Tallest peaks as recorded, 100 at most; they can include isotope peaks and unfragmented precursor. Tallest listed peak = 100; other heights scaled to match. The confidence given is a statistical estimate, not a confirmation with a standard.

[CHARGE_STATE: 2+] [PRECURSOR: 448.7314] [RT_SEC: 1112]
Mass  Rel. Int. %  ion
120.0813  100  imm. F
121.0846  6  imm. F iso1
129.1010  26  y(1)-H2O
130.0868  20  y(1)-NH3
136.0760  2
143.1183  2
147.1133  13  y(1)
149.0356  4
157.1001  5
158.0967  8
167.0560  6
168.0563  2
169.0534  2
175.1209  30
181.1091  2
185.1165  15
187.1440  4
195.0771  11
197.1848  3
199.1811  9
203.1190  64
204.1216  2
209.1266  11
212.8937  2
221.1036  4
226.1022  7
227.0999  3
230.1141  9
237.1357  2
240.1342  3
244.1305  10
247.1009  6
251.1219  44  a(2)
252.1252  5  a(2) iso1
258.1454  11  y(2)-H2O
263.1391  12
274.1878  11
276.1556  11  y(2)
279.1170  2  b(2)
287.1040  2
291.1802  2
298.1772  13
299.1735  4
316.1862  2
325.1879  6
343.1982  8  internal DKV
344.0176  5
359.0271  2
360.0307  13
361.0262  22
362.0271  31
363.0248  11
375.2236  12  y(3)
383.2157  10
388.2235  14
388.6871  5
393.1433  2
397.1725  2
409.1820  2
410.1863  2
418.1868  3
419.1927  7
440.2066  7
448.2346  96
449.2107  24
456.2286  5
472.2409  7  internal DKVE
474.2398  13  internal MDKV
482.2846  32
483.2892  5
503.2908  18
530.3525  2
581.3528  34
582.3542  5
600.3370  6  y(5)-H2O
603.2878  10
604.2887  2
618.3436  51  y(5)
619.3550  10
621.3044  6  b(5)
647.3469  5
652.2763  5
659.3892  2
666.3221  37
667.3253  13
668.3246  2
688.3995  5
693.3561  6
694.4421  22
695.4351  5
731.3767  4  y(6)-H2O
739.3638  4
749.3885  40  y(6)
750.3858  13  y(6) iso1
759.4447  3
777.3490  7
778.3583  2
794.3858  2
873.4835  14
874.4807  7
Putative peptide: FMDKVEK (99%)
PTMs: none; Molecular formula: C40H65N9O12S; Calculated monoisotopic mass: 895.4473 Da; Explained intensity: 33%; From protein: DNA-directed RNA polymerase subunit beta (rpoB, Q57CP8); Position in protein: 1051-1057; Species: Brucella abortus; Observed mass: 895.448 Da

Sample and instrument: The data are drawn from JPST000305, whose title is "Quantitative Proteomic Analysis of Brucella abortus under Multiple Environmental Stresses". The sample was prepared from Brucella abortus. The sample: strain: 104-M; material: cells. Protease used: trypsin. Acquired on Q Exactive.